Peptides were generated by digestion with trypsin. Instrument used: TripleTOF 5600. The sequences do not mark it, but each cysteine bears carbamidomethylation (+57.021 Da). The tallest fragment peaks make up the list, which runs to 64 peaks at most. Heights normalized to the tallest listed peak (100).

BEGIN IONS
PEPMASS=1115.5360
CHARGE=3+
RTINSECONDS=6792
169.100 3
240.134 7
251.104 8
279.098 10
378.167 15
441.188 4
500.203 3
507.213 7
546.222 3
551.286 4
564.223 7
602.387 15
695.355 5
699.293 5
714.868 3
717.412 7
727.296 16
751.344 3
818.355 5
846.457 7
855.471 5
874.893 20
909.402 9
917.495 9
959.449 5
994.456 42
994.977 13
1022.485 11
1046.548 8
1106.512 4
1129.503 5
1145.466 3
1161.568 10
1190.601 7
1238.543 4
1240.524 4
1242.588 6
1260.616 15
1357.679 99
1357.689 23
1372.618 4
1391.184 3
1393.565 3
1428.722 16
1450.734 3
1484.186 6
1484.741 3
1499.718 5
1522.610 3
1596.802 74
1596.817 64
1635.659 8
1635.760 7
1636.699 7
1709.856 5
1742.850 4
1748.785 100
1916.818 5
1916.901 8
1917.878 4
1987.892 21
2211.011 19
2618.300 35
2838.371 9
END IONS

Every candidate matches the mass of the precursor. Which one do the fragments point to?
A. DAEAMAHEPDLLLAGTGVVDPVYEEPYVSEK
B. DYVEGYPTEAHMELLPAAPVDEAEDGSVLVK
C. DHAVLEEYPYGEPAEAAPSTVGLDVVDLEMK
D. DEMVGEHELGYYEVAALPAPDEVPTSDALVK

B

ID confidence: 99%
Peaks accounted for:
240.134: int. PAA
251.104: a2
279.098: b2
378.167: b3
507.213: b4
546.222: b5-H2O
551.286: int. PAAPVD
564.223: b5
602.387: y6
714.868: y14++
717.412: y7
727.296: b6
818.355: b14++
846.457: y8
874.893: b15++
917.495: y9
994.456: b18++
1046.548: y10
1161.568: y11
1260.616: y12
1357.689: y13
1391.184: y26++
1393.565: b12
1428.722: y14
1522.610: b13
1596.817: y16
1748.785: b15
1916.901: b17
1987.892: b18
2618.300: y25
2838.371: y27